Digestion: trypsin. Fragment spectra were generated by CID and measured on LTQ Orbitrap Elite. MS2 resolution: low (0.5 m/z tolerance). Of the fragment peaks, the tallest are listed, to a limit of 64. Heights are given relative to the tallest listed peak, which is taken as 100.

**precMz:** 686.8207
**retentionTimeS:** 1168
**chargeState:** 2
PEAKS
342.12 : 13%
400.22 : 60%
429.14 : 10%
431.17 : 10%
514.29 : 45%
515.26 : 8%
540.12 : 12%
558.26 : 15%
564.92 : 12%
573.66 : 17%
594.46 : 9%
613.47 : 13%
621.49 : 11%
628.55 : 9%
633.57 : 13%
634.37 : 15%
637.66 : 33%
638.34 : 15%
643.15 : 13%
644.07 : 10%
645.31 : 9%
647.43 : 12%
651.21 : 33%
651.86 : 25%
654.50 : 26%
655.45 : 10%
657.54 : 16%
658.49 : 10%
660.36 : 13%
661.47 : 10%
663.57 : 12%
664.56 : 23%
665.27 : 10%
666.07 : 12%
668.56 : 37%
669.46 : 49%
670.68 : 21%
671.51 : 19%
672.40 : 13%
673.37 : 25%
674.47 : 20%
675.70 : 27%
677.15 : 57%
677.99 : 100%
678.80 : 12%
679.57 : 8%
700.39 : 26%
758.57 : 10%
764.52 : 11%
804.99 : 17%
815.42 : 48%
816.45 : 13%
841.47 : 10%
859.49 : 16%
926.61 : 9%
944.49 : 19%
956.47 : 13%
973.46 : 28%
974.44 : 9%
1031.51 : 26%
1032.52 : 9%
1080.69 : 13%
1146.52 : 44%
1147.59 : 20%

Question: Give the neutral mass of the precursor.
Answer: The calculation (m/z − 1.00728) × 2 returns 1371.627 Da.

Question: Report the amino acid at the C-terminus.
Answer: The residue is arginine (R).

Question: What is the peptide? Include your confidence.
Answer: LLDSEDGENPQR
Confidence in the match: secure, 99%

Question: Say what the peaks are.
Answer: 400.22 = y3+; 429.14 = b4+; 514.29 = y4+; 515.26 = y4+ isotope; 558.26 = b5+; 673.37 = b6+; 677.99 = parent-H2O++; 700.39 = y6+; 815.42 = y7+; 816.45 = y7+ isotope; 841.47 = b8-H2O+; 859.49 = b8+; 944.49 = y8+; 956.47 = b9-NH3+; 973.46 = b9+; 974.44 = b9+ isotope; 1031.51 = y9+; 1032.52 = y9+ isotope; 1146.52 = y10+; 1147.59 = y10+ isotope

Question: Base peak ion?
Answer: The peak at m/z 677.99 is parent-H2O++: the whole peptide after loss of water.

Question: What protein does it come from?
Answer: Mediator complex subunit 12 (Med12, A0A096MKF8), residues 1331 to 1342 (not unique: other genes encoding it, 1).